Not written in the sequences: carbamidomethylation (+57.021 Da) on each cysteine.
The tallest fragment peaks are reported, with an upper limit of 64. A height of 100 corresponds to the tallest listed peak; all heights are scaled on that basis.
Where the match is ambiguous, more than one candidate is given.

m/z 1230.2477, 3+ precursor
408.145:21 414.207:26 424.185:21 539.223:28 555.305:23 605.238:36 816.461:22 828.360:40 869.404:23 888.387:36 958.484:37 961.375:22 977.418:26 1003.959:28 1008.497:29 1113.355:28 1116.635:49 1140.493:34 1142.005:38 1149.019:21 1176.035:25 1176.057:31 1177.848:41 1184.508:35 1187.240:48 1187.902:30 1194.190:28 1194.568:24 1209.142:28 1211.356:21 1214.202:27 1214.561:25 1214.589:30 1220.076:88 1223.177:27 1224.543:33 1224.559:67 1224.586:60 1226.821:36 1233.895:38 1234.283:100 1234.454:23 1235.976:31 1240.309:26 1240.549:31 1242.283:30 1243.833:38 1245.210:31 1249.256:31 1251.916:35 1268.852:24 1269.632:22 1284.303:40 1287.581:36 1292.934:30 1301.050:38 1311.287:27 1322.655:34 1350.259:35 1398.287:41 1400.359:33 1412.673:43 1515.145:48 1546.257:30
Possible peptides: {"EGNNEQRPLNTPCYTPYYVAPEILSNDKYDK": 0.60}
Precursor neutral mass: 3687.721 Da
Assignments: 828.360 is b7, 869.404 is y7, 1008.497 is y17++, 1140.493 is b19-NH3++, 1149.019 is b19++, 1176.035 is b20-NH3++, 1224.543 is b21-NH3++, 1224.559 is precursor-NH3+++, 1224.586 is y10

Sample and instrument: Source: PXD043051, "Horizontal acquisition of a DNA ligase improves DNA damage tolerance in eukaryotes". organism=Adineta vaga. Sample details: material: whole animal soluble protein extract. The sample was digested using trypsin. These spectra were measured on timsTOF Pro.